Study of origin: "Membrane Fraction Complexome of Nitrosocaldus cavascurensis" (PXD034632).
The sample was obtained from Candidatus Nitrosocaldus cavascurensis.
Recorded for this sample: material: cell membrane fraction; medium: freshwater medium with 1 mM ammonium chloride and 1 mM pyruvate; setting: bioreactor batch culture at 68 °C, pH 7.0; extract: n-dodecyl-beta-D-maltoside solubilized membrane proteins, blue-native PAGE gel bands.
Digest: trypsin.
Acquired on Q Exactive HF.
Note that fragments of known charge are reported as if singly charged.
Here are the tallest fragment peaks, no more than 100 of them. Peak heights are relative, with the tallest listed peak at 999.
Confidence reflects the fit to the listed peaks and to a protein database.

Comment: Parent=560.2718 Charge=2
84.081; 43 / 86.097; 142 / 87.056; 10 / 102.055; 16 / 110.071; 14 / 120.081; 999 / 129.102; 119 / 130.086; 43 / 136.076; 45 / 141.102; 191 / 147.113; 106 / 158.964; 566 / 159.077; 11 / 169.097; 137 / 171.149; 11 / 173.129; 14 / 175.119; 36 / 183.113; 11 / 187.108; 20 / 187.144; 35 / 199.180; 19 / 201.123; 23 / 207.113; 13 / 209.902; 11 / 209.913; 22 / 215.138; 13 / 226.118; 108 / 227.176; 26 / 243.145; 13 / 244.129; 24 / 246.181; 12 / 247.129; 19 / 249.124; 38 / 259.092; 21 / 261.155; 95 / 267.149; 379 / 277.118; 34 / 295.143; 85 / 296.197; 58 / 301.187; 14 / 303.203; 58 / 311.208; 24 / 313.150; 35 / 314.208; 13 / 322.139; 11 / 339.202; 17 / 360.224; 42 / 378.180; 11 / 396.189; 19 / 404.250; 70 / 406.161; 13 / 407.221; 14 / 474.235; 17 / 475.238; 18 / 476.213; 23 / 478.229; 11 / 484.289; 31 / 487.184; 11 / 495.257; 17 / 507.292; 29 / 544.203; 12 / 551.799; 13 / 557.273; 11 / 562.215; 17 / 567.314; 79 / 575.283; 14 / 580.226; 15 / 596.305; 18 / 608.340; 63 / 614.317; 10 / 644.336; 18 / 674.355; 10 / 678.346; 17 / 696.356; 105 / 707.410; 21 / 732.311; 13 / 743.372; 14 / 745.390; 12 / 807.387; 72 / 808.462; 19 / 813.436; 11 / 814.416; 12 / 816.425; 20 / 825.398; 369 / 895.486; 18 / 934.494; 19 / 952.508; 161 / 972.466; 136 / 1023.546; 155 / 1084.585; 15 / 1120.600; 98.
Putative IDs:
- FFEEYTGVK: high, 99%
Chemical formula: C54H74N10O16
Theoretical neutral mass: 1118.5284 Da
Mass error: +0.6 ppm
Matched intensity: 52%
Protein: Putative membrane alanyl aminopeptidase (NCAV_0019, A0A2K5ANP0)
Protein positions: 246-254
Measured neutral mass: 1118.529 Da
Order not shown by the fragments: none
Assigned peaks:
147.113,y1
246.181,y2
303.203,y3
404.250,y4
567.314,y5
696.356,y6
825.398,y7
972.466,y8
295.143,b2
129.102,y1-18
130.086,y1-17
678.346,y6-18
807.387,y7-18
478.229,y8-17(2+)
267.149,a2
396.189,a3
159.077,TG internal
249.124,FE-28 internal
259.092,EE internal
277.118,FE internal
322.139,YTG internal
406.161,FEE internal
84.081,imm K-17
102.055,imm E
120.081,imm F
136.076,imm Y